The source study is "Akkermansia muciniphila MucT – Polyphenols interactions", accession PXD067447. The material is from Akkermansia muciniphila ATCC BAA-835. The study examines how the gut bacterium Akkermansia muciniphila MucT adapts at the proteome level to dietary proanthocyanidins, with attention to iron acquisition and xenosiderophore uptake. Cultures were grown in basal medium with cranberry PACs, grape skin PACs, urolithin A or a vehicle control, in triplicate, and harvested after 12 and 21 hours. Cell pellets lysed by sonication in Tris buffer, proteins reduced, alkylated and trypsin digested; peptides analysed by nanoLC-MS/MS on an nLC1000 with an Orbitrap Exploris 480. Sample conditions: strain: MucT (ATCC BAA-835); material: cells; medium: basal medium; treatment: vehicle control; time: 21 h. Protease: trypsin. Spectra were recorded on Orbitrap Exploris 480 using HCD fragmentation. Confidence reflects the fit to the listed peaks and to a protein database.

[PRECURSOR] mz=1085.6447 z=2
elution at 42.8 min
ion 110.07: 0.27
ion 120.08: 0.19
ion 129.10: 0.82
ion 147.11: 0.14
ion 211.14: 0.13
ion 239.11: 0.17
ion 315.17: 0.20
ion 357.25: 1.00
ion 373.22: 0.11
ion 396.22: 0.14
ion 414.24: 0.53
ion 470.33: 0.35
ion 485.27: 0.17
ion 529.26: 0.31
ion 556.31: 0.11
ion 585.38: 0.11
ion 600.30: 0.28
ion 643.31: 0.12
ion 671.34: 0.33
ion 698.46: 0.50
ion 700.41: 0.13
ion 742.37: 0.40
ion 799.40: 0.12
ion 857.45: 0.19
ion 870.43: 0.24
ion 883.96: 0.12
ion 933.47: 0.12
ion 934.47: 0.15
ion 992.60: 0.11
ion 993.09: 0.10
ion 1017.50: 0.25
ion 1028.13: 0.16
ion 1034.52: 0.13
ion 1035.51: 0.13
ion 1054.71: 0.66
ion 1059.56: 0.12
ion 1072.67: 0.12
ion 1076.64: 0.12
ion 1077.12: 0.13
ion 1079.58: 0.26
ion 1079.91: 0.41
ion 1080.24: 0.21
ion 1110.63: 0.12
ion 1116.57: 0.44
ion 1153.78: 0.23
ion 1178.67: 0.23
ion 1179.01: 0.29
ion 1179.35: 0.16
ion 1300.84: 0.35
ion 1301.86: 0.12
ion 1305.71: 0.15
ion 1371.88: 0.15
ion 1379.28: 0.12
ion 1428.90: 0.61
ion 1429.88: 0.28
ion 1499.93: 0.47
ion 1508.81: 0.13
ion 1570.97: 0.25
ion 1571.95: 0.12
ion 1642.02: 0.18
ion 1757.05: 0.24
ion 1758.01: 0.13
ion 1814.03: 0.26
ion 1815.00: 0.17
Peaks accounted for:
147.11: y1 +K
357.25: y3 +PL
470.33: y4 +L
1054.71: y9
1153.78: y10 +V
1300.84: y11 +F
1371.88: y12 +A
1428.90: y13 +G
1499.93: y14 +A
1570.97: y15 +A
1642.02: y16 +A
1757.05: y17 +D
992.60: y19^2 +KV
1028.13: y20^2 +A
315.17: b3 +DAK
414.24: b4 +V
529.26: b5 +D
600.30: b6 +A
671.34: b7 +A
742.37: b8 +A
799.40: b9 +G
870.43: b10 +A
1017.50: b11 +F
1116.57: b12 +V
1814.03: b18
129.10: y1-H2O
396.22: b4-H2O
1076.64: precursor-H2O^2
1077.12: precursor-NH3^2
211.14: int(LP)
373.22: int(PFK)
698.46: int(PFKLVL)
120.08: immonium F
Candidate sequences:
#1 DAKVDAAAGAFVPFKLVLPLK (very likely)
Formula: C104H168N24O26
Explained intensity: 67%
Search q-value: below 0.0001
Protein: Cell division protein FtsA (Amuc_1101, B2UR42)
Position in protein: 565-585
Order taken from the database: P13-V17, P19-L20